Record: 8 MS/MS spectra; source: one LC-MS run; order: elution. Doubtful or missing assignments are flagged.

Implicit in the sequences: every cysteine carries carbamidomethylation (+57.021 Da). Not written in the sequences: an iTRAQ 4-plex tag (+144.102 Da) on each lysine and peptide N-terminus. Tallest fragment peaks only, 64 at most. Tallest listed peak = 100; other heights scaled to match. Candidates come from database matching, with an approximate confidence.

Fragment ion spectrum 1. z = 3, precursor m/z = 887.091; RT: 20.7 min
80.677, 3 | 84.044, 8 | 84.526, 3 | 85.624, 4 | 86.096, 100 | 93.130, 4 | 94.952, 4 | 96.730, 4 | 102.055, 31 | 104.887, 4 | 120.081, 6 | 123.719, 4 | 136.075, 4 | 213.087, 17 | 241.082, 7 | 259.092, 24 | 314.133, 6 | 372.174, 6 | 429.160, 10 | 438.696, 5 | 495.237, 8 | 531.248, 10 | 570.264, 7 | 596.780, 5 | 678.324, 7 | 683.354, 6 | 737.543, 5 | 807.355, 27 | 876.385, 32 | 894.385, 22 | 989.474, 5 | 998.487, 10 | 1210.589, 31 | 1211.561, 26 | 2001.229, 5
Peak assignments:
  570.26 y4
  683.35 y5
  998.49 y8
  531.25 b3
  678.32 b4
  807.36 b5
  894.39 b6
  596.78 y10-H2O^2
  876.39 b6-H2O
  989.47 b7-H2O
  213.09 PD internal
  241.08 EE-H2O internal
  259.09 EE internal
  314.13 PDT internal
  372.17 IEE internal
  429.16 PDTD internal
  84.04 imm(E-H2O)
  86.10 imm(L/I)
  102.06 imm(E)
  120.08 imm(F)
  136.08 imm(Y)
Sequences that fit: {"QEEFESIEEALPDTDVLYMTR": "90%"}
Chemical formula: C113[13C]3H179N26[15N]O42S; Measured neutral mass: 2658.251 Da; Order taken from the database: Q1-E3, I7-D13, T14-V16, Y18-R21

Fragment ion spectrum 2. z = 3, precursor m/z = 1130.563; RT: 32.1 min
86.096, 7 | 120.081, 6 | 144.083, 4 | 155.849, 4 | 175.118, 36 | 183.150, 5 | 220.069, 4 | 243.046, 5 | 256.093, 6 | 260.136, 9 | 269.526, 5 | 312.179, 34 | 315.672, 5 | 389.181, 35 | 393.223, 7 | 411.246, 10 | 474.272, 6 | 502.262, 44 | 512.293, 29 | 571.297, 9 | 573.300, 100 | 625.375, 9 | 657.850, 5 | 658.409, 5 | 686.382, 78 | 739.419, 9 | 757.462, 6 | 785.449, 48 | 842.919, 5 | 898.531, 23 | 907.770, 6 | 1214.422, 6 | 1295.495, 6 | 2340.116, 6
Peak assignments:
  175.12 y1
  312.18 y2
  411.25 y3
  512.29 y4
  625.38 y5
  739.42 y6
  842.92 y15^2
  260.14 b1
  389.18 b2
  502.26 b3
  573.30 b4
  686.38 b5
  785.45 b6
  898.53 b7
  571.30 y9-NH3^2
  474.27 a3
  86.10 imm(L/I)
  120.08 imm(F)
Sequences that fit: {"DEIALVLFGTDGTDNPLSGGDQYQNITVHR": "90%"}
Chemical formula: C144[13C]3H229N40[15N]O51; Measured neutral mass: 3388.667 Da; Order taken from the database: F8-N15, P16-Q24

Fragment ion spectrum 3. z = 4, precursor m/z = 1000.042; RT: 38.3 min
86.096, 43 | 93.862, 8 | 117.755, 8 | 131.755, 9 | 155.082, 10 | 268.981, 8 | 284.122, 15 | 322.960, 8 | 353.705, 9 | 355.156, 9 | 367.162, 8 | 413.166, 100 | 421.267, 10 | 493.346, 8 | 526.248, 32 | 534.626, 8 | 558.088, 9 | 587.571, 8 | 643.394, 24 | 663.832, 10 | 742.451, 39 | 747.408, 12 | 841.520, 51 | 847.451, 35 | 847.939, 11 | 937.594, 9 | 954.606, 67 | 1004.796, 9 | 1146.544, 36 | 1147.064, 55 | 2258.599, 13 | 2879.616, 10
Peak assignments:
  747.41 y15^2
  847.45 y17^2
  1146.54 y22^2
  643.39 b5
  742.45 b6
  841.52 b7
  954.61 b8
  937.59 b8-NH3
  155.08 PG internal
  284.12 PGE internal
  355.16 PEQ internal
  413.17 PGEE internal
  526.25 PGEEL internal
  86.10 imm(L/I)
Sequences that fit: {"TVLGQVVLPGEELLLPEQEDAEGPGGAVERPLSLNAR": "60%"}
Measured neutral mass: 3996.139 Da

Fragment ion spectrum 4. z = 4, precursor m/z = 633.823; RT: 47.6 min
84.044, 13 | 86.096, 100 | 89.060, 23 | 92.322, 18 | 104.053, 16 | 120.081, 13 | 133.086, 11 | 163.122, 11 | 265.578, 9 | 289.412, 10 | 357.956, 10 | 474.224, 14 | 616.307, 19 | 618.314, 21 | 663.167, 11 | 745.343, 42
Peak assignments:
  618.31 y6
  474.22 b3
  616.31 b5
  745.34 b6
  84.04 imm(E-H2O)
  86.10 imm(L/I)
  104.05 imm(M)
Sequences that fit: {"AEEAAEMAISSPLLEDIDLSGAR": "60%"}
Measured neutral mass: 2531.263 Da

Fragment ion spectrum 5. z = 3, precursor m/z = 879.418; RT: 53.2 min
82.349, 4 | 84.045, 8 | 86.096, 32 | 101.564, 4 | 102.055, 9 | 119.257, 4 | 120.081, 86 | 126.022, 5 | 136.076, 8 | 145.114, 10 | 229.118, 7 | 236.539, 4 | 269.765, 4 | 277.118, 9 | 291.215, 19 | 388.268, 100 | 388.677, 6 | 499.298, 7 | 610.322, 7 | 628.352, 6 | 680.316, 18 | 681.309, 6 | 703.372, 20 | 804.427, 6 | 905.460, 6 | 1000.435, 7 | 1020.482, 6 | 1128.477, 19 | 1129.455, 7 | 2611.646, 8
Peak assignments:
  291.22 y1
  388.27 y2
  703.37 y5
  804.43 y6
  905.46 y7
  1020.48 y8
  680.32 b4
  1128.48 b8
  499.30 y3-H2O
  628.35 y4-H2O
  229.12 EV internal
  277.12 EF internal
  84.05 imm(E-H2O)
  86.10 imm(L/I)
  102.06 imm(E)
  120.08 imm(F)
Sequences that fit: {"LFCDFGDEFEVLDTTGEEPK": "90%"}
Chemical formula: C112[13C]6H174N24[15N]2O40S; Measured neutral mass: 2635.232 Da; Order taken from the database: L1-D4, F5-E8, F9-L12, G16-E18

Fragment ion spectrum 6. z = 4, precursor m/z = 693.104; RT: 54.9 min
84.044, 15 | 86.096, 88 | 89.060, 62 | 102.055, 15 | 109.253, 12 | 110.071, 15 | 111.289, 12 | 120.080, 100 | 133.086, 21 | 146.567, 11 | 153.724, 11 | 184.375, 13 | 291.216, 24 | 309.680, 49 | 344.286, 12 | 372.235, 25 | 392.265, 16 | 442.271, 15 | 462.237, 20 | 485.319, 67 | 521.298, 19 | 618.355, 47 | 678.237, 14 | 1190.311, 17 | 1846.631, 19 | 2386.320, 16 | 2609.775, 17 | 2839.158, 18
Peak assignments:
  291.22 y1
  392.27 y2
  521.30 y3
  618.36 y4
  309.68 y4^2
  372.24 b2
  485.32 b3
  84.04 imm(E-H2O)
  86.10 imm(L/I)
  102.06 imm(E)
  120.08 imm(F)
Sequences that fit: {"NLIPFDQM[Oxidation]TIEDLNEAFPETK": "90%"}
Chemical formula: C118[13C]6H193N27[15N]2O40S; Measured neutral mass: 2768.387 Da; Order taken from the database: N1-L2, P4-F17

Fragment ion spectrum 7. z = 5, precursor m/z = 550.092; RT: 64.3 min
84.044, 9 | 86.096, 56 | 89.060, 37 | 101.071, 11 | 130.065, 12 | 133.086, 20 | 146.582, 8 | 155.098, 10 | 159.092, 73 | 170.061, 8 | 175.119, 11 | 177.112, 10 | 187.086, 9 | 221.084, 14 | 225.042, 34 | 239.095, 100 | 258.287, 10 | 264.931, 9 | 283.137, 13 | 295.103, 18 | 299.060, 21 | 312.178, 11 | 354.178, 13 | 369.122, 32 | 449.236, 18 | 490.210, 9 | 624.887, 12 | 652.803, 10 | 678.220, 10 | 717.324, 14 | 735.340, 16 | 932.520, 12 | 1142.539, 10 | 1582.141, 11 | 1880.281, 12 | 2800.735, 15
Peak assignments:
  175.12 y1
  312.18 y2
  449.24 y3
  735.34 b5
  283.14 PGQ internal
  354.18 PGQA internal
  84.04 imm(E-H2O)
  86.10 imm(L/I)
  101.07 imm(Q)
  159.09 imm(W)
Sequences that fit: {"ETCSLWPGQALSLQVEQLLHHR": "60%"}
Measured neutral mass: 2745.424 Da

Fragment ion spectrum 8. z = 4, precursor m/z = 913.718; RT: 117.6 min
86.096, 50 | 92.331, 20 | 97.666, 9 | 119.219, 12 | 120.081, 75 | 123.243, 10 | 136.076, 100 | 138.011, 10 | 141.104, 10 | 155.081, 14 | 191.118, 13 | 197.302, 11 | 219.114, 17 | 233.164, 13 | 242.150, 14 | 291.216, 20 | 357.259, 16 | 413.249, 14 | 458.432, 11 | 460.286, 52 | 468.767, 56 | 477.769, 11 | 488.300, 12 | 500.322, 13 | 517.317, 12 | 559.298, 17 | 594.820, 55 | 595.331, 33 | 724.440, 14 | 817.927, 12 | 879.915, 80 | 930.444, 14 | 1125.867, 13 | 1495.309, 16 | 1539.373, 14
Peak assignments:
  460.29 y4
  559.30 y10^2
  594.82 y11^2
  879.92 y16^2
  357.26 b2
  724.44 b6
  191.12 AF-CO internal
  219.11 AF internal
  242.15 IQ internal
  86.10 imm(L/I)
  120.08 imm(F)
  136.08 imm(Y)
Sequences that fit: {"VLPAQATEYAFAFIQVPQDDDARTDAVDSVVR": "60%"}
Measured neutral mass: 3650.843 Da

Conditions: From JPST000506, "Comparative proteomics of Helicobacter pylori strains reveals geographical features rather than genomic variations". The sample: organism: Helicobacter pylori. Protease for the digest: trypsin.